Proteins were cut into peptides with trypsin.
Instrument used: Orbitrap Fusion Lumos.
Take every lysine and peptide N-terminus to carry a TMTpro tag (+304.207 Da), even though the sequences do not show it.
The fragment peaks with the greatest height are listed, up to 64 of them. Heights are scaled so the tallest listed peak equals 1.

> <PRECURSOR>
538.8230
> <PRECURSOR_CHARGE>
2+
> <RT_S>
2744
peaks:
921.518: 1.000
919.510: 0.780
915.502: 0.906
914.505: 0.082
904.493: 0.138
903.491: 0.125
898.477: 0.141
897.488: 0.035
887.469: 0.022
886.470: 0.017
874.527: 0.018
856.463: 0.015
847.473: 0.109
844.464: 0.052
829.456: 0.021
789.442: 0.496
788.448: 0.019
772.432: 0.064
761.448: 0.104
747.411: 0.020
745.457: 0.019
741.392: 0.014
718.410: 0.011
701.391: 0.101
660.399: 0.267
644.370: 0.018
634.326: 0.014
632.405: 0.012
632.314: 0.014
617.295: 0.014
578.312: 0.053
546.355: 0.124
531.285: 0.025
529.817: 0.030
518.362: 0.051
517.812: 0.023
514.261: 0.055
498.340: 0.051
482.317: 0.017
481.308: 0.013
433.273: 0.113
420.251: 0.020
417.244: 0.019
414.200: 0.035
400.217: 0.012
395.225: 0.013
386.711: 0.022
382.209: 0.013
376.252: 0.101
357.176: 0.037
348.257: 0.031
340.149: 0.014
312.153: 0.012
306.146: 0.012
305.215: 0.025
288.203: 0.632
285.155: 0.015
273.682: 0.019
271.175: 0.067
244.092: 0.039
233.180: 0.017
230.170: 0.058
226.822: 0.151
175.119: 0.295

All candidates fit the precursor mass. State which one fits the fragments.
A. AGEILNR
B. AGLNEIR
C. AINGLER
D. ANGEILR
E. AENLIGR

Option B. How many b and y ions does each candidate match? 5 for A, 11 for B, 5 for C, 5 for D and 3 for E.

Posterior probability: 0.99
Labelled peaks: 175.119 y1 +R | 288.203 y2 +I | 417.244 y3 +E | 531.285 y4 +N | 644.370 y5 +L | 701.391 y6 +G | 376.252 b1 +A | 433.273 b2 +G | 546.355 b3 +L | 660.399 b4 +N | 789.442 b5 +E | 271.175 y2-NH3 | 400.217 y3-NH3 | 514.261 y4-NH3 | 348.257 a1 | 518.362 a3 | 632.405 a4 | 761.448 a5 | 529.817 precursor-H2O²⁺ | 285.155 internal GLN | 357.176 internal LNE | 414.200 internal GLNE | 305.215 intact tag